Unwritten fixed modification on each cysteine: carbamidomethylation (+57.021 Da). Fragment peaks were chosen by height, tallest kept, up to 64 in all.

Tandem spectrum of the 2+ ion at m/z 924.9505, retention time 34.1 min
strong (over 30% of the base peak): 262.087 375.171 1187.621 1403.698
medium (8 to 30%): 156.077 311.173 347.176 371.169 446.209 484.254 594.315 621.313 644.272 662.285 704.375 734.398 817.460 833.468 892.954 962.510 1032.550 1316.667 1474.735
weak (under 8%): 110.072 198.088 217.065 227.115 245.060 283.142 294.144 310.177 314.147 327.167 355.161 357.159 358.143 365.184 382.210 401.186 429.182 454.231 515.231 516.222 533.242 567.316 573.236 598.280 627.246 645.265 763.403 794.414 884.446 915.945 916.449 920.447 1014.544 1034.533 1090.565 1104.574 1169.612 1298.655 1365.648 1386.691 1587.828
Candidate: M[Oxidation]NLASEPQEVLHIGSAH [0.99]
Mods: oxidation on M1
Formula: C78H125N23O27S
Bond coverage: 15 of 16
Protein: PDZ and LIM domain protein 1 (PDLIM1, O00151)
Position in protein: 104-120
Taxon: Homo sapiens
Neutral mass: 1847.886 Da
Residues the ladder does not order: M1-N2
Assignments: y11 1187.62 | b3 375.17 | b2 262.09 | y13 1403.70 | b4 446.21 | y6 621.31 | y14 1474.74 | y4 371.17 | y1 156.08 | y7 734.40 | y5 484.25 | y12 1316.67 | b3-CH4SO 311.17 | y11 2+ 594.32 | y8 833.47 | internal PQEVLH 704.38 | y9 962.51 | b6-H2O 644.27 | precursor-CH4SO 2+ 892.95 | a3 347.18 | b6 662.29 | precursor-H2O 2+ 13C 916.45 | b4-CH4SO 382.21 | internal PQEV 454.23 | b2-CH4SO 198.09 | b2-NH3 245.06 | b5-H2O 515.23 | imm. H 110.07 | y12-H2O 1298.66 | b5 533.24 | b3-NH3 358.14 | y11-H2O 1169.61 | internal EPQ 355.16 | y15 2+ 794.41 | precursor-H2O 2+ 915.95 | b3-H2O 357.16 | y2 227.12 | y10 1090.57 | b4-NH3 429.18 | y15 1587.83 | y3 314.15 | internal PQEVL 567.32 | b12 1365.65

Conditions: This one is from Homo sapiens. Frag. method: HCD.